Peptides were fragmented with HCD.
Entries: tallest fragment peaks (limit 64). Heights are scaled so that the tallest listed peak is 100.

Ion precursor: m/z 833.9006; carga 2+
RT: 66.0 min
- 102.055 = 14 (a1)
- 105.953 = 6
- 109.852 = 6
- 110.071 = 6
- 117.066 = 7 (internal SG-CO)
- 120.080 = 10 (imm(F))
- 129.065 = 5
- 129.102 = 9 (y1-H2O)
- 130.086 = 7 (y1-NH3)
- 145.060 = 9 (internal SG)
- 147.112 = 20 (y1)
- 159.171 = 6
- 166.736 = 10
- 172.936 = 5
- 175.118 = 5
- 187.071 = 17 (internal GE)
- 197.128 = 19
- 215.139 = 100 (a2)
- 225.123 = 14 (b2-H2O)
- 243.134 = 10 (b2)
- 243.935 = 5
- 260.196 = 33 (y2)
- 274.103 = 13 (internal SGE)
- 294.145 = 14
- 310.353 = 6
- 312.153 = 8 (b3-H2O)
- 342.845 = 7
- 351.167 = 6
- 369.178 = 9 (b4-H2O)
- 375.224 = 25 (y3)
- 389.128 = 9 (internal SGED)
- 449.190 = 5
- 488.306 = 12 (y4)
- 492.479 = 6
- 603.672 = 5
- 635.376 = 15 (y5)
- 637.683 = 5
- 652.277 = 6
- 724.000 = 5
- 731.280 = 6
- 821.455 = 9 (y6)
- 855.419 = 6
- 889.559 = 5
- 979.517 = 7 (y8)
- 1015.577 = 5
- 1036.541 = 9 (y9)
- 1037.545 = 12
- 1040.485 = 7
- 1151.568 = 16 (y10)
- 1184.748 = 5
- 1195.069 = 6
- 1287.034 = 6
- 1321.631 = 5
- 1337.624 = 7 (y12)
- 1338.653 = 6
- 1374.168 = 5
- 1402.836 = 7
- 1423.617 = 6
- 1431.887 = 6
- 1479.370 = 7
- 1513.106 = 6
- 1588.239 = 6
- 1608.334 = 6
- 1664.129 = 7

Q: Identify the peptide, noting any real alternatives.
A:
1) ELSGEDGGTWFLDLK (almost certain, 99%)